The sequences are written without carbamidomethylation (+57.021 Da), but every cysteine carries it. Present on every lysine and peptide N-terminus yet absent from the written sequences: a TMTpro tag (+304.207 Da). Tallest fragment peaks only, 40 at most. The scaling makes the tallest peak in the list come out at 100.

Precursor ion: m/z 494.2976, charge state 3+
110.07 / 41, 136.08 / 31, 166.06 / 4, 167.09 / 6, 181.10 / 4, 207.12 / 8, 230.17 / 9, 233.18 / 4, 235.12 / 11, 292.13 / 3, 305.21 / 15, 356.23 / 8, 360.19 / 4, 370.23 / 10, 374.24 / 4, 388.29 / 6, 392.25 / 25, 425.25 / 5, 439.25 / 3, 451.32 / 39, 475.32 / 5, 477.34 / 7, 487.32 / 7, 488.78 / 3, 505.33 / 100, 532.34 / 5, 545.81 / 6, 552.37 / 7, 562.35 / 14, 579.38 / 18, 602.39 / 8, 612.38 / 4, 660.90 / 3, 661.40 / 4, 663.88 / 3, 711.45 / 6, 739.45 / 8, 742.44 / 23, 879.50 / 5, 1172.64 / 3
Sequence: SLPHYQK
Est. probability: 99%
Mods: only the fixed ones
Chemical formula: C56[13C]14H111N13[15N]4O17
Calculated mass: 1479.8695 Da
Error: +1.0 ppm
Intensity explained: 80%
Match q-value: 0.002
Species: Homo sapiens
Measured neutral mass: 1479.871 Da
Residues the ladder does not order: none
Annotation:
* 451.32 = y1
* 579.38 = y2
* 742.44 = y3
* 879.50 = y4
* 488.78 = y5^2+
* 392.25 = b1
* 505.33 = b2
* 602.39 = b3
* 739.45 = b4
* 370.23 = b4^2+
* 562.35 = y2-NH3
* 487.32 = b2-H2O
* 477.34 = a2
* 711.45 = a4
* 207.12 = int(PH-CO)
* 235.12 = int(PH)
* 292.13 = int(YQ)
* 110.07 = imm(H)
* 136.08 = imm(Y)
* 305.21 = tag ion

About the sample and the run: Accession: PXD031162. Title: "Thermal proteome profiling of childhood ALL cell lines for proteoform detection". Sample from Homo sapiens. The sample: material: cells; health: childhood B cell precursor acute lymphoblastic leukemia; extract: soluble protein after heat treatment; fraction: 56. Digestion was done with trypsin. MS/MS on Q Exactive HF, fragmentation by HCD.